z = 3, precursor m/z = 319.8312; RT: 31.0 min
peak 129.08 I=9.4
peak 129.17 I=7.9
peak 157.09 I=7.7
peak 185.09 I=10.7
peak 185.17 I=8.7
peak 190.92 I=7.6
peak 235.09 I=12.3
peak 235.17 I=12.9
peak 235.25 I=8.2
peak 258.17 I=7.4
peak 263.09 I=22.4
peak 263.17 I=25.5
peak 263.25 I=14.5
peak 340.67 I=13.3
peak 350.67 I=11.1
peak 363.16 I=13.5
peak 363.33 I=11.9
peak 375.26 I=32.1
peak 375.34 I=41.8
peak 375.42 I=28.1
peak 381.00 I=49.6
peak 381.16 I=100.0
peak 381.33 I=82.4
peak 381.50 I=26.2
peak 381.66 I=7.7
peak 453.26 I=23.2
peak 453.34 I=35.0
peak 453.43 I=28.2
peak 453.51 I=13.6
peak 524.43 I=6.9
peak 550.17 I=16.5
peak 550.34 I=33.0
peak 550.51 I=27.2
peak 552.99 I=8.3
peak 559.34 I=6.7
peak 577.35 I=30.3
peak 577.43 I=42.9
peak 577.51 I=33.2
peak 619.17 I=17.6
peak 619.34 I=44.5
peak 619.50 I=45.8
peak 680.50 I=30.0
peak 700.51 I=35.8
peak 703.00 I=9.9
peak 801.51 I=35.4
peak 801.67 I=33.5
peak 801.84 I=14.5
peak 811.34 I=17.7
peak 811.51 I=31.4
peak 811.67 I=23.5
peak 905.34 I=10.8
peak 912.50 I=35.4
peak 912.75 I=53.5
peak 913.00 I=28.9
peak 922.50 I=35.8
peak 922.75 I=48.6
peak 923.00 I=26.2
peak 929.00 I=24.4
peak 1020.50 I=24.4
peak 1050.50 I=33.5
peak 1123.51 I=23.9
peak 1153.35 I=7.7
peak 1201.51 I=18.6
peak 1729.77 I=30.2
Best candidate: [Carbamidomethyl]-VTGFDPHK
Confidence in the match: 30%
Other candidates: something else, probability 70%
Measured neutral mass: 956.472 Da
Fragment matches: y3 (381.16), y6 (700.51), y6++ (350.67), y7 (801.51), b1 (157.09), b2 (258.17), b5 (577.43), b7 (811.51), y3-H2O (363.33), b5-H2O (559.34), a1 or y1-H2O (129.08)

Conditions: The study's record names Mycoplasmoides genitalium G37 and Mycoplasma mycoides subsp. capri str. GM12. Digestion was done with trypsin. Tandem mass spectra were obtained on LTQ Orbitrap Velos Pro. Fragment m/z values are accurate only to about 0.5.